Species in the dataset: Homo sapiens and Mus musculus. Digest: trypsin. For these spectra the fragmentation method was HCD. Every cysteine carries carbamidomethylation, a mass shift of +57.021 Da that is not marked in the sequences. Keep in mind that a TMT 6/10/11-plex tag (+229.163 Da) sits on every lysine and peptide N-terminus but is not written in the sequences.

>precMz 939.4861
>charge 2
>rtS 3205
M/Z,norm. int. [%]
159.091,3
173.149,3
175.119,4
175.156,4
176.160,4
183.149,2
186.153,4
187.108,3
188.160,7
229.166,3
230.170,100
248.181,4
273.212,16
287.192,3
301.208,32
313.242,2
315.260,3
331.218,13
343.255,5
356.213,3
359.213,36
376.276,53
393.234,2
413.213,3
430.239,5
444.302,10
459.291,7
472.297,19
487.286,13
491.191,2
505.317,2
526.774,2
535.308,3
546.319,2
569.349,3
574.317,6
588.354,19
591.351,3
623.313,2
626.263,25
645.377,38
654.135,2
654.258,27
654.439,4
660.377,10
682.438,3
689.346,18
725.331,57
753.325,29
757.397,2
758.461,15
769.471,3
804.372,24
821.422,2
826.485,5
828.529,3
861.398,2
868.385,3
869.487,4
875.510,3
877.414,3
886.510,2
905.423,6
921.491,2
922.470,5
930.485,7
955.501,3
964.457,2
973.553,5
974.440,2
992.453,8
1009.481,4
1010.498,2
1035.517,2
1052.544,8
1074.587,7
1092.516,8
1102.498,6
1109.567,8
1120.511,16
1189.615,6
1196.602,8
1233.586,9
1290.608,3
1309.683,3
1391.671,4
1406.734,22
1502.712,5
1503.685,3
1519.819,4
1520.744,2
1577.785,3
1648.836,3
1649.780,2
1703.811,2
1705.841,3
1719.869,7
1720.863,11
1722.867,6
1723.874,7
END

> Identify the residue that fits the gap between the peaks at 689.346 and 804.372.
The gap comes to 115.026. The residue that fits is aspartate (D), residue mass 115.027.

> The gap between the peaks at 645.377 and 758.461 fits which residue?
Subtraction gives 113.084, which matches the residue mass of leucine or isoleucine (L/I) (113.084).

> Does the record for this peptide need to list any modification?
None.

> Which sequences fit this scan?
- AWSDDTSQLGPDK (confidence 99%)

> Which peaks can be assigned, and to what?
{"376.276": "y1", "588.354": "y3", "645.377": "y4", "758.461": "y5", "886.510": "y6", "973.553": "y7", "1074.587": "y8", "1189.615": "y9", "1391.671": "y11", "301.208": "b1", "487.286": "b2", "574.317": "b3", "689.346": "b4", "804.372": "b5", "905.423": "b6", "992.453": "b7", "1120.511": "b8", "1233.586": "b9", "1290.608": "b10", "1502.712": "b12", "869.487": "y6-NH3", "974.440": "b7-H2O", "1102.498": "b8-H2O", "273.212": "a1", "459.291": "a2", "546.319": "a3", "964.457": "a7", "1092.516": "a8", "930.485": "prec-H2O^2+", "159.091": "imm. W", "230.170": "intact tag"}

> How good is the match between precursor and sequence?
The mass error is +0.2 ppm, as the calculated m/z is 939.4859.

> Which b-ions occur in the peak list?
b1, b2, b3, b4, b5, b6, b7, b8, b9, b10 and b12.